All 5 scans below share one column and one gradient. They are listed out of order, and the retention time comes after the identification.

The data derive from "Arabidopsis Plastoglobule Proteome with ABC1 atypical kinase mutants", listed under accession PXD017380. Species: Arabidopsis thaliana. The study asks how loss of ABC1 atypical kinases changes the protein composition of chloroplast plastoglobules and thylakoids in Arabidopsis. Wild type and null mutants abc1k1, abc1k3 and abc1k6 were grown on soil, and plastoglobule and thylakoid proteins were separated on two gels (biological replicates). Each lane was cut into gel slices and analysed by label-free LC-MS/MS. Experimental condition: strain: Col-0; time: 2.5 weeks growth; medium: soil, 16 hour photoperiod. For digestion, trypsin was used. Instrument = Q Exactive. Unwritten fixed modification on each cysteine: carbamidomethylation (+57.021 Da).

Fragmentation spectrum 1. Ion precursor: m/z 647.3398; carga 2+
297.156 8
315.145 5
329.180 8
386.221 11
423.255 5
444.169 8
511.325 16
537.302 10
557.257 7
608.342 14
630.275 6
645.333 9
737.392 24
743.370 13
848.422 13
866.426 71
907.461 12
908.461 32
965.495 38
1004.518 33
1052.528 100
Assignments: 423.255 = y3 +IYK, 537.302 = y4 +N, 608.342 = y5 +A, 737.392 = y6 +E, 866.426 = y7 +E, 965.495 = y8 +V, 1052.528 = y9 +S, 329.180 = b4, 848.422 = y7-H2O, 444.169 = internal EEAN
Candidate peptides:
1) AGISVEEANIYK (very high)
Elution time: 32.0 minutes

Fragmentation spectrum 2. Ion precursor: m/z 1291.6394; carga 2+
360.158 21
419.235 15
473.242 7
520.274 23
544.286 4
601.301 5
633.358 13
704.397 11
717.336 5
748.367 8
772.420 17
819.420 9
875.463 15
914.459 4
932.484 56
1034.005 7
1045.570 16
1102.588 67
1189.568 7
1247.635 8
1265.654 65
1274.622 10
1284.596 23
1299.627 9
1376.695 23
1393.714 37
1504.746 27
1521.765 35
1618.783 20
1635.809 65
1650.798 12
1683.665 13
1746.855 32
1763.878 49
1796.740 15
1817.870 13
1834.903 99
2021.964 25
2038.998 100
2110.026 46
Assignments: 520.274 = y5, 633.358 = y6 +L, 704.397 = y7 +A, 875.463 = y9 +GN, 932.484 = y10 +G, 1045.570 = y11 +L, 1102.588 = y12 +G, 1265.654 = y13 +Y, 1393.714 = y14 +Q, 1521.765 = y15 +Q, 1635.809 = y16 +N, 1763.878 = y17 +Q, 1834.903 = y18 +A, 2038.998 = y20 +GF, 2110.026 = y21 +A, 360.158 = b3 +MVE, 473.242 = b4 +I, 544.286 = b5 +A, 601.301 = b6 +G, 748.367 = b7 +F, 819.420 = b8 +A, 1189.568 = b11 +QNQ, 1650.798 = b15, 914.459 = y10-H2O, 1247.635 = y13-H2O, 1376.695 = y14-NH3, 1504.746 = y15-NH3, 1618.783 = y16-NH3, 1817.870 = y18-NH3, 2021.964 = y20-NH3, 1299.627 = b12-H2O, 1746.855 = b17-H2O
Candidate peptides:
1) MVEIAGFAQNQQYGLGGNALTSGQK (very high)
Elution time: 39.1 minutes

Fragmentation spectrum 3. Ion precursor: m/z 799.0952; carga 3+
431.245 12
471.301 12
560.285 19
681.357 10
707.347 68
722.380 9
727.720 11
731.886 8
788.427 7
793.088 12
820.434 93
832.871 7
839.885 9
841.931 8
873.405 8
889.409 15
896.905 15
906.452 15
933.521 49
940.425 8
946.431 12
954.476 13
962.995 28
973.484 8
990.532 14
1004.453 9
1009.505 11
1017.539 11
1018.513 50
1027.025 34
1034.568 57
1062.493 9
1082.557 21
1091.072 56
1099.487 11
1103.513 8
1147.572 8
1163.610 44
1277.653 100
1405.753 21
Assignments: 560.285 = y4, 707.347 = y5 +F, 820.434 = y6 +L, 933.521 = y7 +I, 1034.568 = y8 +T, 1163.610 = y9 +E, 1277.653 = y10 +N, 1405.753 = y11 +K, 841.931 = y13(2+) +NY, 906.452 = y14(2+) +E, 962.995 = y15(2+) +L, 1027.025 = y16(2+) +Q, 1091.072 = y17(2+) +K, 727.720 = y17(3+), 990.532 = b8, 681.357 = b11(2+) +KNE, 731.886 = b12(2+) +T, 788.427 = b13(2+) +I, 1017.539 = y8-NH3, 954.476 = y15-NH3(2+), 1018.513 = y16-NH3(2+), 1082.557 = y17-NH3(2+), 793.088 = precursor-H2O(3+)
Candidate peptides:
1) TLKQLENYKNETILFEQQR (very high)
Elution time: 34.2 minutes

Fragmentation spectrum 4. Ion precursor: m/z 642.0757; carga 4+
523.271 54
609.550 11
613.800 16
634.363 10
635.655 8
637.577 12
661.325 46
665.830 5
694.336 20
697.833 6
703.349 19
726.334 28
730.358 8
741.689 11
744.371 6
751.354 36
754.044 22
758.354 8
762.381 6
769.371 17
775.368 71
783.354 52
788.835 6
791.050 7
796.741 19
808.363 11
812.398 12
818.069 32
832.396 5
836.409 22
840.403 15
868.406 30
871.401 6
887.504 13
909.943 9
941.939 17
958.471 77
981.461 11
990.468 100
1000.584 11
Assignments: 661.325 = y7, 523.271 = y10(2+) +LRD, 697.833 = y13(2+) +SM(ox)D, 726.334 = y14(2+) +G, 783.354 = y15(2+) +N, 868.406 = y17(2+) +GI, 941.939 = y18(2+) +F, 990.468 = y19(2+) +P, 741.689 = y21(3+) +DK, 775.368 = y22(3+) +T, 818.069 = y23(3+) +K, 613.800 = y23(4+), 887.504 = b8, 1000.584 = b9 +I, 703.349 = b13(2+), 635.655 = b17(3+), 758.354 = y8-H2O, 694.336 = y14-CH4SO(2+), 751.354 = y15-CH4SO(2+), 836.409 = y17-CH4SO(2+), 909.943 = y18-CH4SO(2+), 958.471 = y19-CH4SO(2+), 981.461 = y19-H2O(2+), 637.577 = precursor-H2O(4+)
Candidate peptides:
1) IKTDKPFGINGSM(ox)DLRDGVDASGR (very high)
Elution time: 28.3 minutes

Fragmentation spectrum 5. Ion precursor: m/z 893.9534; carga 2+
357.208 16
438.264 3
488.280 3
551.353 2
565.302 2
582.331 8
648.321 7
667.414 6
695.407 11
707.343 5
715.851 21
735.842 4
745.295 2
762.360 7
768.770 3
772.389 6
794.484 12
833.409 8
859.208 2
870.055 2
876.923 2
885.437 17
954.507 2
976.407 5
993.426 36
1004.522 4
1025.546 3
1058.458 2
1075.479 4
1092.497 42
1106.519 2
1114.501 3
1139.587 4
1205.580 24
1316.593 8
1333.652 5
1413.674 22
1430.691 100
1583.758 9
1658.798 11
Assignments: 488.280 = y5, 648.321 = y6 +C, 762.360 = y7 +N, 833.409 = y8 +A, 993.426 = y9 +C, 1092.497 = y10 +V, 1205.580 = y11 +I, 1333.652 = y12 +Q, 1430.691 = y13 +P, 715.851 = y13(2+), 772.389 = y14(2+) +L, 1658.798 = y15 +D, 357.208 = b3 +KDL, 582.331 = b5 +PQ, 695.407 = b6 +I, 794.484 = b7 +V, 954.507 = b8 +C, 1025.546 = b9 +A, 1139.587 = b10 +N, 1413.674 = b12 +CN, 707.343 = b12(2+), 735.842 = b13(2+) +G, 1583.758 = b14 +L, 976.407 = y9-NH3, 1075.479 = y10-NH3, 1316.593 = y12-NH3, 565.302 = b5-NH3, 667.414 = a6, 885.437 = precursor-NH3(2+)
Candidate peptides:
1) KDLPQIVCANCNGLGK (very high)
Elution time: 30.4 minutes